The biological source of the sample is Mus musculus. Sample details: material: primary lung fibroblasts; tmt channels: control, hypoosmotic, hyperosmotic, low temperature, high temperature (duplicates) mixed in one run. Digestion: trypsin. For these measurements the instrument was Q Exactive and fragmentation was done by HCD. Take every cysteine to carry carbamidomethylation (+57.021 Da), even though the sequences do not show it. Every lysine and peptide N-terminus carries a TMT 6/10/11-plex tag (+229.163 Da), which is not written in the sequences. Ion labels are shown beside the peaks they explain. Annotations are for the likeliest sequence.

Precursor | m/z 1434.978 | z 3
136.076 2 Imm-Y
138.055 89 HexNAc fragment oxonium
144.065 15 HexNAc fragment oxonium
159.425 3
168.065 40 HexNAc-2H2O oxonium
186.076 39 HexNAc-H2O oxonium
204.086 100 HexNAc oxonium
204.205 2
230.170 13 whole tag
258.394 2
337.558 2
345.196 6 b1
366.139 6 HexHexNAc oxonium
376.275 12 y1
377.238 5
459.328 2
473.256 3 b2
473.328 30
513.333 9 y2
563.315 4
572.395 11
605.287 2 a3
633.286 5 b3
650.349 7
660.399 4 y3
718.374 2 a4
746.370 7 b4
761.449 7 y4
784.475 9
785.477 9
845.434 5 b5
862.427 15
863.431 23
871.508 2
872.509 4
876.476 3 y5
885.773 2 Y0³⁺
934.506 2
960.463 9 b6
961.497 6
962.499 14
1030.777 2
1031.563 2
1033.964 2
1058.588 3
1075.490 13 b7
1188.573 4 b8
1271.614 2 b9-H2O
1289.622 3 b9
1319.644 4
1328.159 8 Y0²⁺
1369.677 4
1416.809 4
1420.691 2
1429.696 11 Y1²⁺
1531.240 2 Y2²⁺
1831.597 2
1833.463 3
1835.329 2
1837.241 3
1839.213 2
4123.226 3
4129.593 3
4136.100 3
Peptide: DQCIVDDITYNVNDTFHK, glycosylated (about 1648 Da of glycan, composition uncertain) (confidence 0.90)